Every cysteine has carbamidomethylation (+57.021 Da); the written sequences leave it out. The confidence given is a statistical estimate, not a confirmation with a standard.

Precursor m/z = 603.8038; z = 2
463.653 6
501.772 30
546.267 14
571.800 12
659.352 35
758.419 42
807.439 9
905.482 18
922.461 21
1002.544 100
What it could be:
- GM[+15.9949]PFVLNAGER (99%)
Elemental formula: C52H83N15O16S | Precursor mass error: +5.6 ppm | Explained intensity: 88% | Cleavages seen: 5 of 10 | Observed mass: 1205.593 Da
Fragment assignments:
| m/z | ion |
|---|---|
| 546.267 | y5 |
| 659.352 | y6 |
| 758.419 | y7 |
| 905.482 | y8 |
| 1002.544 | y9 |
| 501.772 | y9²⁺ |
| 571.800 | precursor-CH4SO²⁺ |

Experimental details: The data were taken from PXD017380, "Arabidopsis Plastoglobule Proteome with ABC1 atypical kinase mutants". In terms of species, the sample is from Arabidopsis thaliana. The protease used was trypsin. What were the spectra measured on? Q Exactive.